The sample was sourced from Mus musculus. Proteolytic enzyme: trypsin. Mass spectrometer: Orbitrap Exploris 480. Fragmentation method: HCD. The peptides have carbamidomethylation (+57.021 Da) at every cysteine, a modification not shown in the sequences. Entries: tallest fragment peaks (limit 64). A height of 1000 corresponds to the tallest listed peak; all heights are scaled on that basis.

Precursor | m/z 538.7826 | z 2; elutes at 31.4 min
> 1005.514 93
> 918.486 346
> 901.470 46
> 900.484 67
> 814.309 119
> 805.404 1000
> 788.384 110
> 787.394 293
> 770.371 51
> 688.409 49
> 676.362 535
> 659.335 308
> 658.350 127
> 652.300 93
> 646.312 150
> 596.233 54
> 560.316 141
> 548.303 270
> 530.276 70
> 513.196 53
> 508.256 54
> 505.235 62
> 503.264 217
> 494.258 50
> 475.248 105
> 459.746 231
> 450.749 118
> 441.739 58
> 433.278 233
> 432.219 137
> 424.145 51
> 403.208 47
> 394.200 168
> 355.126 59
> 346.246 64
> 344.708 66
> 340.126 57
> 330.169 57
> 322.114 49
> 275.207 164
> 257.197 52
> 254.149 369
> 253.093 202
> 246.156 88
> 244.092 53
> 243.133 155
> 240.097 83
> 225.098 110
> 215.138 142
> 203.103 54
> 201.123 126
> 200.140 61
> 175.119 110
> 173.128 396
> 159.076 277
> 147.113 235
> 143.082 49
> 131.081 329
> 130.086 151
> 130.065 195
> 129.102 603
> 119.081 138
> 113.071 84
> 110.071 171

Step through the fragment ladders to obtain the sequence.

The 2+ precursor at m/z 538.7826 corresponds to a neutral mass of 1075.551 Da.

The y-ion series, read from the C-terminus, with a start of 19.018 (water plus a proton):
y1 147.113: +128.095 = K
y2 275.207: +128.094 = K
y3 346.246: +71.039 = A
y4 433.278: +87.032 = S
y5 548.303: +115.025 = D
y6 676.362: +128.059 = Q
y7 805.404: +129.042 = E
y8 918.486: +113.082 = L/I
y9 1005.514: +87.028 = S
Step from the final y ion to the whole peptide (MH+): 71.04 = A

The peptide that matches is ASLEQDSAKK, with a calculated mass of 1075.551 Da. Caveat: nothing in these steps tells L from I.

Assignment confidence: firm
Fragment assignments: 147.113 (y1) | 275.207 (y2) | 346.246 (y3) | 433.278 (y4) | 548.303 (y5) | 676.362 (y6) | 805.404 (y7) | 403.208 (y7^2+) | 918.486 (y8) | 459.746 (y8^2+) | 1005.514 (y9) | 503.264 (y9^2+) | 159.076 (b2) | 129.102 (y1-H2O) | 130.086 (y1-NH3) | 257.197 (y2-H2O) | 658.350 (y6-H2O) | 659.335 (y6-NH3) | 330.169 (y6-NH3^2+) | 787.394 (y7-H2O) | 788.384 (y7-NH3) | 394.200 (y7-H2O^2+) | 900.484 (y8-H2O) | 901.470 (y8-NH3) | 494.258 (y9-H2O^2+) | 254.149 (b3-H2O) | 131.081 (a2) | 173.128 (internal-SL-CO) | 200.140 (internal-AK) | 201.123 (internal-SL) | 215.138 (internal-LE-CO) | 243.133 (internal-LE) | 244.092 (internal-QD)
Probably co-isolated: DHSMEDPDKKGEAR (3+), giving 175.119 (y1) | 246.156 (y2) | 253.093 (b2) | 340.126 (b3) | 432.219 (y4) | 560.316 (y5) | 688.409 (y6)